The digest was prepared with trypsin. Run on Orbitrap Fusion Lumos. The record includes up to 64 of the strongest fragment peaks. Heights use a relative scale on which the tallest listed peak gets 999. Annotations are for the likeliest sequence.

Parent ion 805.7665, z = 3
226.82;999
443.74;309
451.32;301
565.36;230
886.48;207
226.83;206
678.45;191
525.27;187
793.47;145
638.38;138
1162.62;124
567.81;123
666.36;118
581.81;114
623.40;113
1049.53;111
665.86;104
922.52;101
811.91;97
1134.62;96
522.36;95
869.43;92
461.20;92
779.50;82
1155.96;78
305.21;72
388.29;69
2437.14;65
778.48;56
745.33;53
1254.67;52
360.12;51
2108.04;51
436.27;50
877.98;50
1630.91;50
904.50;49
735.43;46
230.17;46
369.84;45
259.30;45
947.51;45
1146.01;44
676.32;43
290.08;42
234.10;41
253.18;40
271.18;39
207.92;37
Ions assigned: 451.32 y(1) +K(tmtpro); 565.36 y(2) +N; 678.45 y(3) +L; 793.47 y(4) +N(deam); 922.52 y(5) +E; 886.48 b(4); 443.74 b(4)(2+); 1049.53 b(5) +Y; 525.27 b(5)(2+); 1162.62 b(6) +I; 581.81 b(6)(2+); 665.86 b(8)(2+) +PA; 811.91 b(10)(2+) +YE; 869.43 b(11)(2+) +N(deam); 904.50 y(5)-H2O; 1134.62 a(6); 461.20 int(PAYE); 305.21 intact tag; 666.36 b(8)(2+) 13C
ID: (tmtpro)-RYFDYIPAYEN(deam)LNK(tmtpro) (secure)
Modified residues: a TMTpro tag on the N-terminus, deamidation on N11 and a TMTpro tag on K14
Formula: C101[13C]14H169N21[15N]4O31
Error: +0.4 ppm
Matched intensity: 49%
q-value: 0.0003
Protein match: Cytochrome c oxidase subunit 1 (ctaD, Q6MR14)
Protein positions: 455-468
Protein's organism: Bdellovibrio bacteriovorus
Residues whose order the peaks leave open: R1-D4, P7-A8